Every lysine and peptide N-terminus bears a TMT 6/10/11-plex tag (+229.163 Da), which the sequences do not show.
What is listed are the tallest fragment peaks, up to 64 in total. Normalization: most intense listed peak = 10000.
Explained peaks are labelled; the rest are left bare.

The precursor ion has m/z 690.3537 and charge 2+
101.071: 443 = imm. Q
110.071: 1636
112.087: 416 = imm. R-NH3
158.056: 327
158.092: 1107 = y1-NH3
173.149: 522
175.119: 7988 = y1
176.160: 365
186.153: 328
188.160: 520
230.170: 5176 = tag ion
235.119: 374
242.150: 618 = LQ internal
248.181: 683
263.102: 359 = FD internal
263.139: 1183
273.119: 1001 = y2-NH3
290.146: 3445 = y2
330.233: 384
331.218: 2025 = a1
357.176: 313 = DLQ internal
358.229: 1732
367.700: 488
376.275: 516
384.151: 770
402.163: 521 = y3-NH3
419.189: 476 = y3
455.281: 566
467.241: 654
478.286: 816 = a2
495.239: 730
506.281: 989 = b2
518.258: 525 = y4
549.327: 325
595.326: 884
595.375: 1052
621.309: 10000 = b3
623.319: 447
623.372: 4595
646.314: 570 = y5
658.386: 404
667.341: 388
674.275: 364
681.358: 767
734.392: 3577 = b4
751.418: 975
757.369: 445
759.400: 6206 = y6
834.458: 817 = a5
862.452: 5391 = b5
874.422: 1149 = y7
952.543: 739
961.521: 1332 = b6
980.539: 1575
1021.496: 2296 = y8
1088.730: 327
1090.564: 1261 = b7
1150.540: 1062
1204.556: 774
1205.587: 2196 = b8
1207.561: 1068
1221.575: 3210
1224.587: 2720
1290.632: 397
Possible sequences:
1. EFDLQVEDR (99%)
Modifications: only the fixed ones | Monoisotopic mass: 1378.6931 Da | Mass error: -0.2 ppm | Explained intensity: 64% | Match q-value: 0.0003 | Order not fixed by the main ion series: none

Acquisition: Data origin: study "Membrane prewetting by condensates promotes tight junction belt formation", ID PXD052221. Material from Canis lupus familiaris was analysed. Sample conditions: strain: MDCK-II. Protease for the digest: trypsin. The mass spectrometer was Orbitrap Fusion Lumos.